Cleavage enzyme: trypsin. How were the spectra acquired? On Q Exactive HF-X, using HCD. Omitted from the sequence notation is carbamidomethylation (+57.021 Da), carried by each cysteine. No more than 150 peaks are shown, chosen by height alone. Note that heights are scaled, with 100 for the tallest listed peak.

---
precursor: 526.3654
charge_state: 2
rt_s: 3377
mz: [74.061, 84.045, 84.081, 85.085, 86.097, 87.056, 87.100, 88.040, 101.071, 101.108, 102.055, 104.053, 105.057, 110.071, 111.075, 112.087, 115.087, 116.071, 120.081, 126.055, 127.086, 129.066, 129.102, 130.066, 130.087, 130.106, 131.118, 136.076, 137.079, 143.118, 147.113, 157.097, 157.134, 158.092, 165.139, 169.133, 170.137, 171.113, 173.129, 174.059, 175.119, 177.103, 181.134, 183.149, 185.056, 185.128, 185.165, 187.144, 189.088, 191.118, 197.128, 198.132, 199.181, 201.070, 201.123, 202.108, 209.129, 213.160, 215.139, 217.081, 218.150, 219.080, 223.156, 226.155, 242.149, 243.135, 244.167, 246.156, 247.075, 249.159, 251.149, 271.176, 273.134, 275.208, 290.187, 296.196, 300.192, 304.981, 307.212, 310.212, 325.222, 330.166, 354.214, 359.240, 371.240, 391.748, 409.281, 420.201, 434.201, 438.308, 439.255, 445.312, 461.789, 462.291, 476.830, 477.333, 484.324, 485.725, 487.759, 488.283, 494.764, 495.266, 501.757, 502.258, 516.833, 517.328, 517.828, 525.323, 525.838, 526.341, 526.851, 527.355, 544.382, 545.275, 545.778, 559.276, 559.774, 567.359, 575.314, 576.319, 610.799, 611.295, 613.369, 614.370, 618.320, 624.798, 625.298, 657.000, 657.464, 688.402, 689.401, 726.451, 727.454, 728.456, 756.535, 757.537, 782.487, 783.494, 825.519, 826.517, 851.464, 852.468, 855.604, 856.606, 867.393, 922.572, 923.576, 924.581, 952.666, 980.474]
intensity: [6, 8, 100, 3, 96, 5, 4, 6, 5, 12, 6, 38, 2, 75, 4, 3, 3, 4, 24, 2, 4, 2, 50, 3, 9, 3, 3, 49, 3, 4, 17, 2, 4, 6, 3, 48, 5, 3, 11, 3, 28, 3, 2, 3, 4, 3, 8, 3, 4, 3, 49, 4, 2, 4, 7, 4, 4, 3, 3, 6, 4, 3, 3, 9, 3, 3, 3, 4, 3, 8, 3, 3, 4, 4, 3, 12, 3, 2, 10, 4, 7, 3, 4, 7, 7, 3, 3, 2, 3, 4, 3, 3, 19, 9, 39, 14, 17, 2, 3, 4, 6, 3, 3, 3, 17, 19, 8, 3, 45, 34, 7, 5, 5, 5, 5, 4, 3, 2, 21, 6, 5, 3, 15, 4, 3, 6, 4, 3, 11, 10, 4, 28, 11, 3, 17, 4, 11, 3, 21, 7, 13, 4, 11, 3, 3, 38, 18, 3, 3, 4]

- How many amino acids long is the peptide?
  10 residues in total.

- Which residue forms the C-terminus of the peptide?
  That is lysine (K).

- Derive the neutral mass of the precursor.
  First m/z − 1.00728, then × 2: 1050.716 Da.

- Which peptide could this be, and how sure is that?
  VPVVLVGLKK, 99%

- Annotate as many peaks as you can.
  * 84.081 = imm. K-NH3
* 85.085 = imm. K-NH3+i
* 86.097 = imm. L/I
* 87.100 = imm. L/I+i
* 101.108 = imm. K
* 129.102 = y1-H2O
* 130.087 = y1-NH3
* 130.106 = y1-H2O+i
* 147.113 = y1
* 169.133 = a2
* 170.137 = a2+i
* 197.128 = b2
* 198.132 = b2+i
* 275.208 = y2
* 296.196 = b3
* 409.281 = internal PVVL
* 445.312 = y4
* 476.830 = y9²⁺
* 477.333 = y9²⁺+i
* 544.382 = y5
* 657.464 = y6
* 756.535 = y7
* 757.537 = y7+i
* 855.604 = y8
* 856.606 = y8+i
Likely also present: KPVIELPVR, charge 2, m/z 525.84; its peaks: y1 175.119, b2 226.155, b3 325.222, y3 371.240, b4 438.308, y4 484.324, y5 613.369, y6 726.451, y7 825.519, y8 922.572